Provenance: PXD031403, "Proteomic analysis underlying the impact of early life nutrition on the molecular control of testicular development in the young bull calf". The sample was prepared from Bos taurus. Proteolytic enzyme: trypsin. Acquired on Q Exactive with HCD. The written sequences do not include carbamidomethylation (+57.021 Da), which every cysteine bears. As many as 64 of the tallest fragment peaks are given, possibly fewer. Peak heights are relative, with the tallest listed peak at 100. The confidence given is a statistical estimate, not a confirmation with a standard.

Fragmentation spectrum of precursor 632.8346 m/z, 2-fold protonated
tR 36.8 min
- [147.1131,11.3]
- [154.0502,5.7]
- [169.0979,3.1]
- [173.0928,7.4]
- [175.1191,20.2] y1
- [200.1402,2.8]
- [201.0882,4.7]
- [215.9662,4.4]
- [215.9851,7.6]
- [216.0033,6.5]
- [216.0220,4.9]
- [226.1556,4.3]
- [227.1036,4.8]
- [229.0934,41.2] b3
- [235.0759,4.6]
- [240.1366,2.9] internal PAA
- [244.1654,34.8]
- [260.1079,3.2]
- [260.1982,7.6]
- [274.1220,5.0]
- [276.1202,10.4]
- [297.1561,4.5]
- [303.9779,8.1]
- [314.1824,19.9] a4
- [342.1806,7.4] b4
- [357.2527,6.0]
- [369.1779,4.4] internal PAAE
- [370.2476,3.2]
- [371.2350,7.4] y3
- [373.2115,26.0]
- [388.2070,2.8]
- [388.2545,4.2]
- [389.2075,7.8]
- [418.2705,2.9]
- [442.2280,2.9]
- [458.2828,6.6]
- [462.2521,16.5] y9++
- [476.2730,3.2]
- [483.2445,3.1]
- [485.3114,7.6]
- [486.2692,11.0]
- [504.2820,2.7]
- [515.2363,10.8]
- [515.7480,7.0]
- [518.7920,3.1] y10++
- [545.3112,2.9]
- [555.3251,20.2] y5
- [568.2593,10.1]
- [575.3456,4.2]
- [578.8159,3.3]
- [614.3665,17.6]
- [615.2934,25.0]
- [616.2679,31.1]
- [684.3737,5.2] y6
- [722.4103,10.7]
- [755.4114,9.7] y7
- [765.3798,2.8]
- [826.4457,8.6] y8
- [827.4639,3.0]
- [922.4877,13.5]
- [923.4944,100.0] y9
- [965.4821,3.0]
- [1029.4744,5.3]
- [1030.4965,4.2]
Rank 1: GGNLPAAEPSPVR (prob. 99%)
Modifications: none; Molecular formula: C54H89N17O18; Monoisotopic mass: 1263.6571 Da; Matched intensity: 41%; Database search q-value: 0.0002; Source protein: DNA ligase (LIG3, F1MQY1); Location: 897-909; Organism: Bos taurus; Stretches of unproven order: G1-N3, P9-S10, P11-V12